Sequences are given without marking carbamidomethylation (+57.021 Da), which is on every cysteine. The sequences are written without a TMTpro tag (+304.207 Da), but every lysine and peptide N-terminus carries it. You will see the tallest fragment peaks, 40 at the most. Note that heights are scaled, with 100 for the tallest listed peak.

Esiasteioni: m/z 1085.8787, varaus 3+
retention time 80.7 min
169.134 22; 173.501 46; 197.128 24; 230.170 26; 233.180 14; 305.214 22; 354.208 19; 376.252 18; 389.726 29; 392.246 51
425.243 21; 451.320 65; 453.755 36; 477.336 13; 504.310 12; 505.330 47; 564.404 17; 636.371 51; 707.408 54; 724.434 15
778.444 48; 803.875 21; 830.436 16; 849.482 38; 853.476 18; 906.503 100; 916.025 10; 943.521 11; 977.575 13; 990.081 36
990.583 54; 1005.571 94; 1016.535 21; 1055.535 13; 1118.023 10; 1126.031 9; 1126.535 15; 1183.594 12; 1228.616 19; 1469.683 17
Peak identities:
y1 +K 451.32
y2 +L 564.40
y3 +C 724.43
y4 +E 853.48
y6 +SD 1055.54
y7 +Q 1183.59
y10 +GND 1469.68
y11++ +H 803.88
y17++ 1126.03
b1 +S 392.25
b2 +I 505.33
b3 +M 636.37
b4 +A 707.41
b5 +A 778.44
b6 +A 849.48
b7 +G 906.50
b8 +V 1005.57
y3-NH3++ 354.21
a2 477.34
a8 977.58
int VP-CO 169.13
int VP 197.13
tag ion 305.21
y17++ isotope 1126.54
Possible peptides:
1. SIMAAAGVPVVEGYHGNDQSDECLK | very strong, 99%
Theoretical neutral mass: 3254.6197 Da | Explained intensity: 68% | Bond coverage: 16 of 24 | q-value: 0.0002 | Measured neutral mass: 3254.614 Da | Stretches of unproven order: P9-Y14, G16-D18, S20-D21

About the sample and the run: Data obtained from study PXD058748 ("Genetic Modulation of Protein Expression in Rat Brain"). Source organism: Rattus norvegicus. Recorded for this sample: material: whole brain. The proteins had been digested by trypsin. Instrument and fragmentation method: Orbitrap Fusion, HCD.